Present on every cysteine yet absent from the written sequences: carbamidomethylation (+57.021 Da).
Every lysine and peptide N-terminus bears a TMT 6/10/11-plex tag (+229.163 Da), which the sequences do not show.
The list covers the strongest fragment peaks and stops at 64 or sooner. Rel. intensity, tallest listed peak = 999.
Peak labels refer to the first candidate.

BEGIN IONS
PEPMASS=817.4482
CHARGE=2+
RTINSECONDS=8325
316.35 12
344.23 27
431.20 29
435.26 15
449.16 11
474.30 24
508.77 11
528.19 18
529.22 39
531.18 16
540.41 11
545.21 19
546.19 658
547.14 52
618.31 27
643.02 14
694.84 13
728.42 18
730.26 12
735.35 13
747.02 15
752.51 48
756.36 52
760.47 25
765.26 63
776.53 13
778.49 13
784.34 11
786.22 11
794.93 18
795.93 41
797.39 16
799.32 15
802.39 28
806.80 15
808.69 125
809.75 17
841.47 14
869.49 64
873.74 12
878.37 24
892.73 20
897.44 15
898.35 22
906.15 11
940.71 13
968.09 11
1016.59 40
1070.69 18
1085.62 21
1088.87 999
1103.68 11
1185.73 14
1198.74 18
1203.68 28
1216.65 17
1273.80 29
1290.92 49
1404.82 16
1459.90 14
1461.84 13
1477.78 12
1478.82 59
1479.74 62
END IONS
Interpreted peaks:
618.31 y5
765.26 y6
878.37 y7
1203.68 y10
344.23 b1
431.20 b2
546.19 b3
756.36 b5
869.49 b6
1016.59 b7
529.22 b3-NH3
1085.62 b8-H2O
808.69 prec-H2O 2+
547.14 b3 iso1
Sequence: NSDPLIFSLGWR, high, 99%
PTMs: only the fixed ones
Chemical formula: C73[13C]4H117N18[15N]O20
Calculated monoisotopic mass: 1632.8827 Da
Mass error: -0.5 ppm
Share of listed intensity explained: 39%
Bond coverage: 6 of 11
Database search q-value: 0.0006
Taxon: Paratrimastix pyriformis
Neutral mass: 1632.882 Da
Order not shown by the fragments: P4-L5, S8-R12

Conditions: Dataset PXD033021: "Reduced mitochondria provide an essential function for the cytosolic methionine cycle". The material is from Paratrimastix pyriformis. Recorded for this sample: material: cells; tmt channels: differential centrifugation subcellular fractions (LOPIT). Digestion protease: trypsin. Setup: Orbitrap Fusion, CID. The fragment scans are low resolution (about ±0.5 m/z).